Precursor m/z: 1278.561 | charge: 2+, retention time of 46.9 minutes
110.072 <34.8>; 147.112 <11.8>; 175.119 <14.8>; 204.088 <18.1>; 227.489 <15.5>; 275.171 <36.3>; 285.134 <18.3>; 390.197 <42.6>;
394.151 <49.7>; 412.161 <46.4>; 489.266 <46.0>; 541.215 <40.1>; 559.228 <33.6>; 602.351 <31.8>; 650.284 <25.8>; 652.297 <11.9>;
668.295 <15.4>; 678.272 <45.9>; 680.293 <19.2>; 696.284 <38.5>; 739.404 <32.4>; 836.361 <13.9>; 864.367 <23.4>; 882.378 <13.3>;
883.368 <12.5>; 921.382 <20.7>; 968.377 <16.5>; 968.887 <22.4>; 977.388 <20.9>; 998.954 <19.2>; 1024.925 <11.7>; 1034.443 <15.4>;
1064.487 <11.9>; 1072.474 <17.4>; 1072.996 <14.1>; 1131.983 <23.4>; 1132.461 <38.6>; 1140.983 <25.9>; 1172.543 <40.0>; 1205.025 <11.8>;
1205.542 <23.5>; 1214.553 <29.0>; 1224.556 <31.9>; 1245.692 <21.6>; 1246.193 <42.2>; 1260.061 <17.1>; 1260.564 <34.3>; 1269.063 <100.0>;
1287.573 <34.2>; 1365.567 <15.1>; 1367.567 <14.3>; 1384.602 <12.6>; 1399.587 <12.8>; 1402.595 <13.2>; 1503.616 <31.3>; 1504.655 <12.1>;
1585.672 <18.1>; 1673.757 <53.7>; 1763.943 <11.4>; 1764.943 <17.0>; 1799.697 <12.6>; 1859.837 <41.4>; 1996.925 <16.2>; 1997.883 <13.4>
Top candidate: QFHFHWGITDDC(+57.02)GSEHLVDGAK - very likely, 90%
Modified residues: carbamidomethylation on C12; Chemical formula: C113H158N32O35S; Monoisotopic mass: 2555.1288 Da; Backbone bonds with an ion: 15 of 21; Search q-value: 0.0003; Neutral mass: 2555.107 Da; Residues the ladder does not order: F2-H3, G7-I8, C12-E15, G20-A21
Marked peaks:
110.072 <34.8> [imm H]; 147.112 <11.8> [y1+]; 175.119 <14.8> [n/a]; 204.088 <18.1> [n/a]; 227.489 <15.5> [n/a]; 275.171 <36.3> [y3+]; 285.134 <18.3> [int FH]; 390.197 <42.6> [y4+];
394.151 <49.7> [n/a]; 412.161 <46.4> [n/a]; 489.266 <46.0> [y5+]; 541.215 <40.1> [n/a]; 559.228 <33.6> [n/a]; 602.351 <31.8> [y6+]; 650.284 <25.8> [n/a]; 652.297 <11.9> [n/a];
668.295 <15.4> [n/a]; 678.272 <45.9> [n/a]; 680.293 <19.2> [b5-NH3+]; 696.284 <38.5> [n/a]; 739.404 <32.4> [y7+]; 836.361 <13.9> [n/a]; 864.367 <23.4> [n/a]; 882.378 <13.3> [n/a];
883.368 <12.5> [n/a]; 921.382 <20.7> [n/a]; 968.377 <16.5> [n/a]; 968.887 <22.4> [b16-H2O++]; 977.388 <20.9> [n/a]; 998.954 <19.2> [y18++]; 1024.925 <11.7> [n/a]; 1034.443 <15.4> [b17++];
1064.487 <11.9> [n/a]; 1072.474 <17.4> [y19++]; 1072.996 <14.1> [n/a]; 1131.983 <23.4> [y20-H2O++]; 1132.461 <38.6> [n/a]; 1140.983 <25.9> [n/a]; 1172.543 <40.0> [y11+]; 1205.025 <11.8> [n/a];
1205.542 <23.5> [b21++]; 1214.553 <29.0> [y21++]; 1224.556 <31.9> [n/a]; 1245.692 <21.6> [n/a]; 1246.193 <42.2> [n/a]; 1260.061 <17.1> [n/a]; 1260.564 <34.3> [n/a]; 1269.063 <100.0> [n/a];
1287.573 <34.2> [y12+]; 1365.567 <15.1> [n/a]; 1367.567 <14.3> [b11-NH3+]; 1384.602 <12.6> [b11+]; 1399.587 <12.8> [n/a]; 1402.595 <13.2> [y13+]; 1503.616 <31.3> [y14+]; 1504.655 <12.1> [n/a];
1585.672 <18.1> [n/a]; 1673.757 <53.7> [y16+]; 1763.943 <11.4> [n/a]; 1764.943 <17.0> [n/a]; 1799.697 <12.6> [b15-H2O+]; 1859.837 <41.4> [y17+]; 1996.925 <16.2> [n/a]; 1997.883 <13.4> [n/a]

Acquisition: The sample derives from Bos taurus. Sample details: strain: Holstein; material: rumen epithelium. Enzymatic digestion was performed using trypsin. Instrument: Q Exactive HF, HCD.